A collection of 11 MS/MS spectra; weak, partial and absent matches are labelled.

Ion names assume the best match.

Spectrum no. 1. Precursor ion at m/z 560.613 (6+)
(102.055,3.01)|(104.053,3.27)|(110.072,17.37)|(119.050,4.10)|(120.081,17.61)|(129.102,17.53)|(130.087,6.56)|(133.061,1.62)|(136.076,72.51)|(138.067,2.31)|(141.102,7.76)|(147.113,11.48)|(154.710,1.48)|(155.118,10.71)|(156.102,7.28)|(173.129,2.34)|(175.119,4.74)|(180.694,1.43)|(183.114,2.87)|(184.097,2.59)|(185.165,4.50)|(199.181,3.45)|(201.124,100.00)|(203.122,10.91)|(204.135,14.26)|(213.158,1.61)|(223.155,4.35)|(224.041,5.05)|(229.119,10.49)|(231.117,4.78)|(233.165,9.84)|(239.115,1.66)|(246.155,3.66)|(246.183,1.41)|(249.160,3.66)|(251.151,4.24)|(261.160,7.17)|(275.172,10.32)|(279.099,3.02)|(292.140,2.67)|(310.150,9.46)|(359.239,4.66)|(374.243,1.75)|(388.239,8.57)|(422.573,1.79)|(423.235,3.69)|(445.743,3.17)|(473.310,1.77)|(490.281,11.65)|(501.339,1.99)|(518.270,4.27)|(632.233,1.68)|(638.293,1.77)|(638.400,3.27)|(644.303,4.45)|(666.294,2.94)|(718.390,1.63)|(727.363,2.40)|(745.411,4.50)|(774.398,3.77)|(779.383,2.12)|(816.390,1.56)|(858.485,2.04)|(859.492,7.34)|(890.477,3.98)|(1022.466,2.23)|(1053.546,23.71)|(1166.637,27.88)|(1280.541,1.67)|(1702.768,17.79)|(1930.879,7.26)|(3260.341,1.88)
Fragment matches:
147.113,y(1)
204.135,y(2)
275.172,y(3)
501.339,y(5)
638.400,y(6)
388.239,y(7)++
890.477,y(8)
445.743,y(8)++
1053.546,y(9)
1166.637,y(10)
422.573,y(11)+++
229.119,b(2)
1930.879,b(16)
644.303,b(16)+++
129.102,y(1)-H2O
130.087,y(1)-NH3
518.270,y(9)-H2O++
201.124,a(2)
185.165,int(VI-CO)
213.158,int(VI)
223.155,int(HI-CO)
239.115,int(TH)
251.151,int(HI)
279.099,int(YD)
292.140,int(ATH-H2O)
310.150,int(ATH)
423.235,int(IATH)
102.055,imm E
110.072,imm H
136.076,imm Y
Candidate: DIATHIYEEVKHESYDYVIYDHHLLAGK - 90%
Modifications: none | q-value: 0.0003 | Taxon: Bacillus subtilis | Neutral mass: 3357.634 Da

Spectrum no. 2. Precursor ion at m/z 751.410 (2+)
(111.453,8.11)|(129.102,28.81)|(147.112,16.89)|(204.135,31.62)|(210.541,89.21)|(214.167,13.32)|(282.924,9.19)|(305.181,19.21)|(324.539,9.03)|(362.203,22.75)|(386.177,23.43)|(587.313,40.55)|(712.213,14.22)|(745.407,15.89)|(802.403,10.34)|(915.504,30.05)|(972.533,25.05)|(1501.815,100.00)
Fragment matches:
147.112,y(1)
204.135,y(2)
305.181,y(3)
362.203,y(4)
587.313,y(7)
386.177,b(3)
915.504,b(8)
972.533,b(9)
129.102,y(1)-H2O
1501.815,precursor
Candidate: RNDLVFGIGPAGTGK - 99%
Modifications: none | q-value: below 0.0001 | Taxon: Bacillus subtilis | Neutral mass: 1500.805 Da

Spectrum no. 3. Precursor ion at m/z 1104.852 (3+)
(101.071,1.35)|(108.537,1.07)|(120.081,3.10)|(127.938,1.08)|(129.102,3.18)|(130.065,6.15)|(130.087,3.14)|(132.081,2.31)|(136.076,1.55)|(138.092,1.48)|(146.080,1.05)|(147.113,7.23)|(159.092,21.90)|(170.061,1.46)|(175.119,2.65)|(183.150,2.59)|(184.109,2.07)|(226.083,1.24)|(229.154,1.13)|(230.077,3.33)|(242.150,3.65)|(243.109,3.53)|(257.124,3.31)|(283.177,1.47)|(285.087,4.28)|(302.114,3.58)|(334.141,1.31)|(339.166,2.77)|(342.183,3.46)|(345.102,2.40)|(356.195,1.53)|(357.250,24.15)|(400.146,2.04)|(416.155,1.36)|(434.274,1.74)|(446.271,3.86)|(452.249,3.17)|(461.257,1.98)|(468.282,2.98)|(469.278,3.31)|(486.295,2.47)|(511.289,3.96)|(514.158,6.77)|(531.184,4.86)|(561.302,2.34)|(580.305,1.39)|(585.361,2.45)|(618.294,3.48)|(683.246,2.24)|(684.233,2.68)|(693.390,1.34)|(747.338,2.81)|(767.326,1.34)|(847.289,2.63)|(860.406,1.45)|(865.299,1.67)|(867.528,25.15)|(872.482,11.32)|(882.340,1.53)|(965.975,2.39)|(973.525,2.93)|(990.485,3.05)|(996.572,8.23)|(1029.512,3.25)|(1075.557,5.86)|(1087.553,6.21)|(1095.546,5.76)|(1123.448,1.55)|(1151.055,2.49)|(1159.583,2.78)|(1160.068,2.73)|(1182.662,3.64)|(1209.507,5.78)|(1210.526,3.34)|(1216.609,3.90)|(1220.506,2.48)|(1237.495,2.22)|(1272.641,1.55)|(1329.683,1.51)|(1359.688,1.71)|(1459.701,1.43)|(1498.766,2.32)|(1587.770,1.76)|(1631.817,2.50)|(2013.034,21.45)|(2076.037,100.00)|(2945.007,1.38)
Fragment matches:
147.113,y(1)
357.250,y(3)
486.295,y(4)
585.361,y(5)
867.528,y(8)
434.274,y(8)++
996.572,y(9)
1182.662,y(11)
1587.770,y(14)
2076.037,y(18)
1095.546,y(19)++
1159.583,y(20)++
302.114,b(2)
416.155,b(3)
531.184,b(4)
882.340,b(7)
1237.495,b(10)
129.102,y(1)-H2O
130.087,y(1)-NH3
468.282,y(4)-H2O
1029.512,y(18)-H2O++
1151.055,y(20)-NH3++
514.158,b(4)-NH3
865.299,b(7)-NH3
1220.506,b(10)-NH3
230.077,int(DN)
242.150,int(IQ)
243.109,int(QN)
283.177,int(PGK)
334.141,int(M(+15.99)SV)
342.183,int(PPF)
345.102,int(DND)
356.195,int(IQN)
511.289,int(PGKVE)
618.294,int(PPFFE)
747.338,int(PPFFEE)
101.071,imm Q
120.081,imm F
136.076,imm Y
159.092,imm W
Candidate: WDNDSTYIQNPPFFEEM(+15.99)SVEPGKVEPLK - 99%
Modifications: oxidation on M17 | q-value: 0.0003 | Taxon: Bacillus subtilis | Neutral mass: 3311.534 Da

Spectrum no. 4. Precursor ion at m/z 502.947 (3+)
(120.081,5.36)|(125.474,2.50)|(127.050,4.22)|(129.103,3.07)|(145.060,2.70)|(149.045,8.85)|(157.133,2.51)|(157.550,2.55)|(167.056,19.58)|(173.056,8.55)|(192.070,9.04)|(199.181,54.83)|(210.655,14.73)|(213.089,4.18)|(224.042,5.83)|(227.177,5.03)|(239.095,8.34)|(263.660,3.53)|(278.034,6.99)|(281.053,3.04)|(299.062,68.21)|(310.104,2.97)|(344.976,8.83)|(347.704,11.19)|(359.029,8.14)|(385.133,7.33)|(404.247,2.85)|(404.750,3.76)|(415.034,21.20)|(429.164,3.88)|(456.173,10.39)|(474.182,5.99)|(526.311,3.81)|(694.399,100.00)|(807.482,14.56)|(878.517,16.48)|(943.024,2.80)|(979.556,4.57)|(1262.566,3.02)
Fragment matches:
526.311,y(4)
263.660,y(4)++
694.399,y(6)
347.704,y(6)++
807.482,y(7)
404.247,y(7)++
878.517,y(8)
979.556,y(9)
227.177,b(2)
199.181,a(2)
145.060,int(GD-CO)
173.056,int(GD)
Candidate: IIGDETALPAHTLR - 90%
Modifications: none | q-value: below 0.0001 | Taxon: Bacillus subtilis | Neutral mass: 1505.819 Da

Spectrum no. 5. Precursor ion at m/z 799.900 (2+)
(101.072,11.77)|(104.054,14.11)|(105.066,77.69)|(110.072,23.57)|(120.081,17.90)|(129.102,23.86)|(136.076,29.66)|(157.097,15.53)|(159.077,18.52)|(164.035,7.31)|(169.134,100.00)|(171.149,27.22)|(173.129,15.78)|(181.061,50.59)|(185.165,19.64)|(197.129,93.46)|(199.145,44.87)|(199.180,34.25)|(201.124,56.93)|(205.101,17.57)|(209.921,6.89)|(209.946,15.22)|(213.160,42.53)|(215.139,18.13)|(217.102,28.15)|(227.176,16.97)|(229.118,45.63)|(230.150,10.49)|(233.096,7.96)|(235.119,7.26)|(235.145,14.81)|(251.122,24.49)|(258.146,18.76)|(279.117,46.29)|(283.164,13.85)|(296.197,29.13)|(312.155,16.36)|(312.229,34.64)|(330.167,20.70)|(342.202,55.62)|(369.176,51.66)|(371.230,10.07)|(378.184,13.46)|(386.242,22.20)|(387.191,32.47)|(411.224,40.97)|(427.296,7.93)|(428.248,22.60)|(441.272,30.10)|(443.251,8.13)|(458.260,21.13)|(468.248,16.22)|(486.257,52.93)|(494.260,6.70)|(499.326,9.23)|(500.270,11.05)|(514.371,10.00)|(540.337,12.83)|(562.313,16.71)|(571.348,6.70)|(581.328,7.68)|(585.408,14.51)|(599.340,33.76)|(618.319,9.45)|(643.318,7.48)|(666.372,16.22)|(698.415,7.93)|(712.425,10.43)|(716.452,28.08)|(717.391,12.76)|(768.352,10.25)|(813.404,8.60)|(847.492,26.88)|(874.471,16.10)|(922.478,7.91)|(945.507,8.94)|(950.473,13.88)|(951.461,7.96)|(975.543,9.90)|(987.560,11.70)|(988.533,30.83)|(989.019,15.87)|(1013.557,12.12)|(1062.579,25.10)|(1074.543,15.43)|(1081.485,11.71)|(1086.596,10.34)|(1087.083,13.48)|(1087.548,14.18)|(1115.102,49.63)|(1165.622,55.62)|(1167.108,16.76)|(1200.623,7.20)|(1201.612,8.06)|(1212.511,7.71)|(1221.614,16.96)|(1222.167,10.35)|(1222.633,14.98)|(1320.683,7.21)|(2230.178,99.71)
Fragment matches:
618.319,y(5)
717.391,y(6)
945.507,y(8)
1074.543,y(9)
1221.614,y(10)
1320.683,y(11)
279.117,b(2)
378.184,b(3)
251.122,a(2)
104.054,imm M
120.081,imm F
Candidate: MFVFEDIVTLDNR - 90%
Modifications: none | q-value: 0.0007 | Taxon: Bacillus subtilis | Neutral mass: 1597.785 Da

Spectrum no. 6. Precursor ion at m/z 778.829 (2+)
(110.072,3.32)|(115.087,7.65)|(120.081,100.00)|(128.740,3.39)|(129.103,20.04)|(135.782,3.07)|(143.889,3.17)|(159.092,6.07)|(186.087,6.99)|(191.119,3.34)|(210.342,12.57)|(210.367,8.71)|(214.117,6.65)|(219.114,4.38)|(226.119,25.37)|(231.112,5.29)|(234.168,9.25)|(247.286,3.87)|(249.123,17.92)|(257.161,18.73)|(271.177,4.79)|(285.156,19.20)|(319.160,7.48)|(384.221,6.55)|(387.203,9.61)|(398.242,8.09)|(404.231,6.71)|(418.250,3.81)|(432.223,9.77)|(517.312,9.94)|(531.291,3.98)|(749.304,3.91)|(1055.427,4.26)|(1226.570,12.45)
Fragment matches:
319.160,y(3)
1055.427,y(9)
129.103,y(1)-H2O
249.123,a(2)
120.081,imm F
159.092,imm W
Candidate: EFPQM(+15.99)NSMWAGDK - 35% / EFPQMNSM(+15.99)WAGDK - 25%
Neutral mass: 1555.643 Da

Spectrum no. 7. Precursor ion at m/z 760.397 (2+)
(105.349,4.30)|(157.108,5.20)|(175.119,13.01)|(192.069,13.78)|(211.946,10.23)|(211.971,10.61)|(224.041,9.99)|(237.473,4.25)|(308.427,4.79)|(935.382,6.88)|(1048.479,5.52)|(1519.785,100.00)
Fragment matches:
175.119,y(1)
935.382,b(7)
1048.479,b(8)
157.108,y(1)-H2O
1519.785,precursor
Candidate: RNEYENELLIAR - 90%
Modifications: none | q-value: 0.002 | Taxon: Bacillus subtilis | Neutral mass: 1518.779 Da

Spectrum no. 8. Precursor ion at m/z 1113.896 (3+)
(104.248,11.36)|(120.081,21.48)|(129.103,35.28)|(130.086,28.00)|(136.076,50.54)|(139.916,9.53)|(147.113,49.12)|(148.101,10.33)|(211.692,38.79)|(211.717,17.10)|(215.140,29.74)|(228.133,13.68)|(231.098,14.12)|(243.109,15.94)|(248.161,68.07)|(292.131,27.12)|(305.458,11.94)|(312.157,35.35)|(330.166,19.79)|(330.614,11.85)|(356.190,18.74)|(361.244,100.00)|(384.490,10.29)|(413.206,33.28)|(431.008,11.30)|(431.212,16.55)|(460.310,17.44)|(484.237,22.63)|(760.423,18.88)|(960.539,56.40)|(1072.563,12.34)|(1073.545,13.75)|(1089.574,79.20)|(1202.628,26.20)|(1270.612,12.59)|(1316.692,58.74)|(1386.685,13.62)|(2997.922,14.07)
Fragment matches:
147.113,y(1)
248.161,y(2)
361.244,y(3)
460.310,y(4)
760.423,y(7)
960.539,y(9)
1089.574,y(10)
1316.692,y(12)
330.166,b(3)
431.212,b(4)
1072.563,b(10)
129.103,y(1)-H2O
130.086,y(1)-NH3
312.157,b(3)-H2O
413.206,b(4)-H2O
484.237,b(5)-H2O
1270.612,b(12)-H2O
215.140,int(TI)
228.133,int(NL)
231.098,int(TE)
243.109,int(QN)
292.131,int(YQ)
356.190,int(QNL)
136.076,imm Y
Candidate: DTITAVDKLDESLTTEYQNLESLDNAVLTK - 90%
Modifications: none | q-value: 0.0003 | Taxon: Bacillus subtilis | Neutral mass: 3338.666 Da

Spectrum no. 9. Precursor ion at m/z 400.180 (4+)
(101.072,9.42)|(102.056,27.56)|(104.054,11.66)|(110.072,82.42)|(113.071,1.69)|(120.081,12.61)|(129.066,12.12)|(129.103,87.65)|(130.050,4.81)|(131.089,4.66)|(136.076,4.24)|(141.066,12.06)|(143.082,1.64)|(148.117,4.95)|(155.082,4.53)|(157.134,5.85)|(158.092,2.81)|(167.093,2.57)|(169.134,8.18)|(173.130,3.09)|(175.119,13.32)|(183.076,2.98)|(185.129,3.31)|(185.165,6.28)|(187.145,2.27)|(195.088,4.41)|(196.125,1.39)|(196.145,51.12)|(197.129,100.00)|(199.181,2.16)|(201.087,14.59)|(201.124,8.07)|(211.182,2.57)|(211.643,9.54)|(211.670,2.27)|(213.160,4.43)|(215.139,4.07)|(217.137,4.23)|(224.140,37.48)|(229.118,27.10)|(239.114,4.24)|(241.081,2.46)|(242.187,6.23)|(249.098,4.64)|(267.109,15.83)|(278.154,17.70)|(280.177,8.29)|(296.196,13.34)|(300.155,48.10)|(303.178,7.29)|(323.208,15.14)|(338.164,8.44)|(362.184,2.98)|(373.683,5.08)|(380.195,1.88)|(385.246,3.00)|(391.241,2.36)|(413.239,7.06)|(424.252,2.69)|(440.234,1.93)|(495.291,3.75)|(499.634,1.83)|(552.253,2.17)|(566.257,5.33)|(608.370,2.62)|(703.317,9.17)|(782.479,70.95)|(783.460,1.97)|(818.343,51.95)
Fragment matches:
278.154,y(2)
391.241,y(3)
196.125,y(3)++
267.109,b(2)
380.195,b(3)
566.257,b(5)
703.317,b(6)
818.343,b(7)
129.103,y(1)-H2O
249.098,b(2)-H2O
362.184,b(3)-H2O
239.114,a(2)
300.155,int(IEG)
102.056,imm E
104.054,imm M
110.072,imm H
Candidate: HEIEGHDMEEIMK - 99%
Modifications: none | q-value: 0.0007 | Taxon: Bacillus subtilis | Neutral mass: 1596.691 Da

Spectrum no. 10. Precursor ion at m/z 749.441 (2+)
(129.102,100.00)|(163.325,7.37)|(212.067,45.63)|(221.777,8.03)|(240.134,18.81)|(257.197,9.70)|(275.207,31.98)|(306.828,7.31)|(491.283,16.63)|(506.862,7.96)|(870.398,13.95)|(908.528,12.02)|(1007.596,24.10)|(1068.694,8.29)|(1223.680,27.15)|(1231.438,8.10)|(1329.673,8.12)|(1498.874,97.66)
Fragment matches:
275.207,y(2)
491.283,y(4)
908.528,b(8)
1007.596,b(9)
1223.680,b(11)
129.102,y(1)-H2O
257.197,y(2)-H2O
Candidate: RTSHITIVVSEKK - 90%
Modifications: none | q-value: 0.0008 | Taxon: Bacillus subtilis | Neutral mass: 1496.867 Da

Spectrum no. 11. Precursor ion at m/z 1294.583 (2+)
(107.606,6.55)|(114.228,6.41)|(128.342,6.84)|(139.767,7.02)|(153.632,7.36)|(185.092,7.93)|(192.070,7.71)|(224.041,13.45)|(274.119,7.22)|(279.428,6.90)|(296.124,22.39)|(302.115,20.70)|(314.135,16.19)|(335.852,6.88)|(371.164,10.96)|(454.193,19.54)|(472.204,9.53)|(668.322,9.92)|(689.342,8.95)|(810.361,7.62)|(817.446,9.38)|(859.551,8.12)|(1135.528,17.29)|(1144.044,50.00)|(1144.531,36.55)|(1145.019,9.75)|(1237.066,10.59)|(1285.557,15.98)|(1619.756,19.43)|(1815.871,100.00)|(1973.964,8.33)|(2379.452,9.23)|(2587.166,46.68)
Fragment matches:
689.342,y(6)
817.446,y(7)
1619.756,y(13)
810.361,y(13)++
1815.871,y(15)
1973.964,y(17)
1144.044,y(20)++
1237.066,y(21)++
302.115,b(2)
1135.528,y(20)-NH3++
274.119,a(2)
1285.557,precursor-H2O++
185.092,int(PS)
296.124,int(PSE-H2O)
314.135,int(PSE)
472.204,int(PSEGT)
Candidate: DWPSEGTPVWEWDADKGEENIK - 90%
Modifications: none | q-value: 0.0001 | Taxon: Bacillus subtilis | Neutral mass: 2587.151 Da

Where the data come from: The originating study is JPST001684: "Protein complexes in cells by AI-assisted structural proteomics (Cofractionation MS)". The sample under study is from Bacillus subtilis subsp. subtilis str. 168. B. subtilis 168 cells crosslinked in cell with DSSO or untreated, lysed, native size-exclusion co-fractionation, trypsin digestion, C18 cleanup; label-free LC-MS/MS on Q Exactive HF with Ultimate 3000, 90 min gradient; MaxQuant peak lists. Proteins were subjected to digestion with trypsin.